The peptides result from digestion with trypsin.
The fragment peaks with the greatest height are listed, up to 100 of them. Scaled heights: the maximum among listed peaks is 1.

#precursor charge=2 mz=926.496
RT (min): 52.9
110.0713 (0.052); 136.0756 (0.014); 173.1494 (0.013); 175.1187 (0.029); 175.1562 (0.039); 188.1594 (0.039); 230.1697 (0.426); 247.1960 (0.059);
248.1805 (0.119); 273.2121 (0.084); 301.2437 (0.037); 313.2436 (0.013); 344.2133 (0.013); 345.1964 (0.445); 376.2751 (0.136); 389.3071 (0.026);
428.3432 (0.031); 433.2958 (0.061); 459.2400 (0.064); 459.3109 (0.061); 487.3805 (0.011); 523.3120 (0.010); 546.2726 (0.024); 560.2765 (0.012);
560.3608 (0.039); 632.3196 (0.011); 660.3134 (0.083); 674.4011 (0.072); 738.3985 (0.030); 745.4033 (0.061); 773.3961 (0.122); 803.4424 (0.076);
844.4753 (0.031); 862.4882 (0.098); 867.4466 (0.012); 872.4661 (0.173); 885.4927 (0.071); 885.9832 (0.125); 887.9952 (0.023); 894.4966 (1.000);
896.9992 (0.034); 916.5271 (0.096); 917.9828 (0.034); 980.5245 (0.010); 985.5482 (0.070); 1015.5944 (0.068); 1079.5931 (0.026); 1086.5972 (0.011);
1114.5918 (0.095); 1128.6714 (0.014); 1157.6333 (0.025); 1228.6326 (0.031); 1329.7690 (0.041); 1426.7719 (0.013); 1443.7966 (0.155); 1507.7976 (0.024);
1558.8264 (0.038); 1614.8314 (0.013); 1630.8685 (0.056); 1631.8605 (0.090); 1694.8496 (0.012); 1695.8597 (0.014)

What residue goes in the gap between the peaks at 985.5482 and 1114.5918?
The match is glutamate (E): gap 129.0436, residue mass 129.0426.

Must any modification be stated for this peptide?
Yes, the peptide is modified: a TMT 6/10/11-plex tag on the N-terminus, deamidation on N1, oxidation on M11 and a TMT 6/10/11-plex tag on K12.

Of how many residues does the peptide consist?
It has 12 residues.

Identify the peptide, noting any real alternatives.
(tmt)-N(deam)NSNIVIENTM(ox)K(tmt) [very high]

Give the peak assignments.
230.1697 [cleaved tag], 345.1964 [b1], 376.2751 [y1], 459.2400 [b2], 459.3109 [y2-CH4SO], 523.3120 [y2], 546.2726 [b3], 560.3608 [y3-CH4SO], 632.3196 [a4], 660.3134 [b4], 674.4011 [y4-CH4SO], 738.3985 [y4], 745.4033 [y11-H2O++], 773.3961 [b5], 803.4424 [y5-CH4SO], 844.4753 [a6], 867.4466 [y5], 872.4661 [b6], 894.4966 [precursor-CH4SO++], 916.5271 [y6-CH4SO], 917.9828 [precursor-NH3++], 980.5245 [y6], 985.5482 [b7], 1015.5944 [y7-CH4SO], 1079.5931 [y7], 1086.5972 [a8], 1114.5918 [b8], 1228.6326 [b9], 1443.7966 [y11-CH4SO], 1507.7976 [y11]

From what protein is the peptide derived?
Asparagine-rich protein (O00895), residues 512 to 523.